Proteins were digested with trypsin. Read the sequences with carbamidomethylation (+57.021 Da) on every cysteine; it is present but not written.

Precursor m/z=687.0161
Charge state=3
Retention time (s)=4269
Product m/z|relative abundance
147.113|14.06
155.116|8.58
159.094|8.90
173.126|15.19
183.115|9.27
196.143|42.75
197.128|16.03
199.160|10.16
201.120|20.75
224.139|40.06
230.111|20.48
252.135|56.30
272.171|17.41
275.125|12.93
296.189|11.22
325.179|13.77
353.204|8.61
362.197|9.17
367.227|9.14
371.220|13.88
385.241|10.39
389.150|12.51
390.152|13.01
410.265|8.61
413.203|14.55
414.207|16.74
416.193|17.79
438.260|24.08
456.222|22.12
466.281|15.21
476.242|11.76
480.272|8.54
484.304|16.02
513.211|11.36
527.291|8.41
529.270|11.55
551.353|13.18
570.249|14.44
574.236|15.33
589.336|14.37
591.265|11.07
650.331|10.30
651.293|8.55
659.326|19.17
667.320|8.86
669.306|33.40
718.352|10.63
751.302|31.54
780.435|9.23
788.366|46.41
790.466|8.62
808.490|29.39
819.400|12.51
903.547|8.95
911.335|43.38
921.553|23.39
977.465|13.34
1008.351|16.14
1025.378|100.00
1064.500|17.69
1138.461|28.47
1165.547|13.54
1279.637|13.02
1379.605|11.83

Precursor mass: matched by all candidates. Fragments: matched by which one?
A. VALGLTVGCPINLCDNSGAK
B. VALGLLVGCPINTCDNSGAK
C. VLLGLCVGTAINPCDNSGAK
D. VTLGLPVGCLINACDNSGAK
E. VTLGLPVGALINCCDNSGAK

Option E.

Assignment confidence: 99%
Marked peaks: 147.113 -> y1; 362.197 -> y4; 476.242 -> y5; 591.265 -> y6; 751.302 -> y7; 911.335 -> y8; 1025.378 -> y9; 1138.461 -> y10; 1379.605 -> y13; 788.366 -> y15(2+); 201.120 -> b2; 484.304 -> b5; 808.490 -> b9; 230.111 -> y5-NH3(2+); 574.236 -> y6-NH3; 1008.351 -> y9-NH3; 183.115 -> b2-H2O; 173.126 -> a2; 385.241 -> int. TLGL; 551.353 -> int. PVGALI